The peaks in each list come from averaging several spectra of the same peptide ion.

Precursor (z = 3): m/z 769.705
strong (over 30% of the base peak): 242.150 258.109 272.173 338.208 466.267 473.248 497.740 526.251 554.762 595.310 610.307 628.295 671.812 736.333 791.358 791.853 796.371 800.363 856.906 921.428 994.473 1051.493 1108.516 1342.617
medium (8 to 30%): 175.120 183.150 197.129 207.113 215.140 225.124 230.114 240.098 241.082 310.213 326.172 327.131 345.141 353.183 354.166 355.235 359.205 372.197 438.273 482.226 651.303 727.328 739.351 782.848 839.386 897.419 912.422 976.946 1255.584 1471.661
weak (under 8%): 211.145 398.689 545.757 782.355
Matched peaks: 175.120 is y1; 197.129 is a2; 207.113 is b2-H2O; 225.124 is b2; 230.114 is QE-CO internal; 240.098 is QE-H2O internal; 242.150 is LQ internal; 258.109 is QE internal; 272.173 is y2; 310.213 is a3; 327.131 is QES-H2O internal; 338.208 is b3; 345.141 is QES internal; 355.235 is LLQ internal; 359.205 is y3; 398.689 is y7^2+; 438.273 is a4; 466.267 is b4; 473.248 is y4; 497.740 is y9^2+; 526.251 is y10^2+; 545.757 is y11-H2O^2+; 554.762 is y11^2+; 595.310 is b5; 610.307 is y5; 628.295 is y12^2+; 671.812 is y13^2+; 727.328 is y14-H2O^2+; 736.333 is y14^2+; 739.351 is y6; 791.358 is y15-H2O^2+; 791.853 is y15-NH3^2+; 796.371 is y7; 800.363 is y15^2+; 856.906 is y16^2+; 897.419 is y8; 912.422 is y17-H2O^2+; 921.428 is y17^2+; 976.946 is y18-NH3^2+; 994.473 is y9; 1051.493 is y10; 1108.516 is y11; 1255.584 is y12; 1342.617 is y13; 1471.661 is y14
Sequences that fit:
* Q[Gln->pyro-Glu]LLQELQESFGGPTGEHNSPR (confidence 0.99)
Elemental formula: C99H151N29O35
Theoretical neutral mass: 2306.0927 Da
Share of listed intensity explained: 90%
Bonds covered: 19 of 20
Source protein: Chaperone protein DnaJ (dnaJ, P08622)
Protein positions: 339-359
Taxon: Escherichia coli
Order not shown by the fragments: Q1-L2

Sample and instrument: The sample derives from Escherichia coli. Method used for fragmentation: HCD.